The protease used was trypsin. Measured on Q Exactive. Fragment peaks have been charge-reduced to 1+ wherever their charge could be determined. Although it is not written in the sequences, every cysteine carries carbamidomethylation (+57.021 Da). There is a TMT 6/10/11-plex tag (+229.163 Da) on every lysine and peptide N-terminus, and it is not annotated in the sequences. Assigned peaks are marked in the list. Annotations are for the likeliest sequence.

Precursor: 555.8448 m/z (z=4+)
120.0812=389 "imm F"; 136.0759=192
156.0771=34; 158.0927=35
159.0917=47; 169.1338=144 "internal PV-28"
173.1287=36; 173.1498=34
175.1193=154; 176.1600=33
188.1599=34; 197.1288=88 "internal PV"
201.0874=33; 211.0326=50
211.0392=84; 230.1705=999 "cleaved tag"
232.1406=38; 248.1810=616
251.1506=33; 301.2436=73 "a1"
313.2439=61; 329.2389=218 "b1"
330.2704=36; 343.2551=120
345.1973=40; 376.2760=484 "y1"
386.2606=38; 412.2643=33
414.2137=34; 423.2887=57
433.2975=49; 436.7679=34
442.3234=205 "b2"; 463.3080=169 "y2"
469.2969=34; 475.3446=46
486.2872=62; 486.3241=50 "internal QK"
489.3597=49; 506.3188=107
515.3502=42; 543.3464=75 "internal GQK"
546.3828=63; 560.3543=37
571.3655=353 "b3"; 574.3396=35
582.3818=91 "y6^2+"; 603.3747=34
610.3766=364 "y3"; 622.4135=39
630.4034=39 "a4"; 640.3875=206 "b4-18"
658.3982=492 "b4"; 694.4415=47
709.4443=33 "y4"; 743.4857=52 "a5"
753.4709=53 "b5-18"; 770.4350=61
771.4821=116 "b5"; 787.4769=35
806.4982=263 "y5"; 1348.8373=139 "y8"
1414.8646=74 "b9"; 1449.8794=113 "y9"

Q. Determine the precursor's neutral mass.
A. 2219.350 Da, calculated as (m/z − 1.00728) × 4.

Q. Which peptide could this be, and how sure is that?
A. VLESLTGQKPVFSK - high

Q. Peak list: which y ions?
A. y1, y2, y3, y4, y5, y6, y8 and y9.

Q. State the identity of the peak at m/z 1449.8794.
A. m/z: 1449.8794 | Ion: y9 | Description: the last 9 residues (TGQKPVFSK), charge 1+

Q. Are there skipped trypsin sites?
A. None were missed.

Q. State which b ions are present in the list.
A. b1, b2, b3, b4, b5 and b9.